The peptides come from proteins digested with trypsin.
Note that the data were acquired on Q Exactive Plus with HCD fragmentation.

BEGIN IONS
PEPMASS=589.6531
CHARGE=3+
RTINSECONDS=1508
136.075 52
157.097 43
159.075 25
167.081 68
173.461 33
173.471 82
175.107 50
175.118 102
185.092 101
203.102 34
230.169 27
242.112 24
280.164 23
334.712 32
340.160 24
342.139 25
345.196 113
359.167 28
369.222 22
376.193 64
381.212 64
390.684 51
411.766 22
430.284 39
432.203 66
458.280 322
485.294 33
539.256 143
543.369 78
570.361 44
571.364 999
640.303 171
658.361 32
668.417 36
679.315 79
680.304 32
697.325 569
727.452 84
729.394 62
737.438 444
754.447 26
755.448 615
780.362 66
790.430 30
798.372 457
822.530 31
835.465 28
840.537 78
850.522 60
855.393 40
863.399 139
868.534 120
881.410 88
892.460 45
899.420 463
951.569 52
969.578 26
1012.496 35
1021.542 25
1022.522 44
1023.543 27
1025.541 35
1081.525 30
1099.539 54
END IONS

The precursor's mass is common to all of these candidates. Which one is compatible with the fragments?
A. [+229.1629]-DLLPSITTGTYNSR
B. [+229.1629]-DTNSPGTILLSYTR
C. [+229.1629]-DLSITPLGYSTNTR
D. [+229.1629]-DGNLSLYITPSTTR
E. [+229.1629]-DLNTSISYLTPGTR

A, namely [+229.1629]-DLLPSITTGTYNSR. The b and y ion matches total 16 for A, 2 for B, 5 for C, 2 for D and 3 for E.

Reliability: 99%
Fragment assignments: 175.118 (y1), 376.193 (y3), 539.256 (y4), 640.303 (y5), 697.325 (y6), 798.372 (y7), 899.420 (y8), 1012.496 (y9), 1099.539 (y10), 345.196 (b1), 458.280 (b2), 571.364 (b3), 668.417 (b4), 755.448 (b5), 868.534 (b6), 969.578 (b7), 359.167 (y3-NH3), 679.315 (y6-H2O), 680.304 (y6-NH3), 340.160 (y6-H2O++), 780.362 (y7-H2O), 390.684 (y7-H2O++), 881.410 (y8-H2O), 1081.525 (y10-H2O), 737.438 (b5-H2O), 850.522 (b6-H2O), 951.569 (b7-H2O), 430.284 (a2), 543.369 (a3), 727.452 (a5), 840.537 (a6), 157.097 (internal-PS-CO), 159.075 (internal-TG), 167.081 (internal-PS-H2O), 175.107 (internal-TT-CO), 185.092 (internal-PS), 203.102 (internal-TT), 136.075 (imm Y), 230.169 (cleaved tag)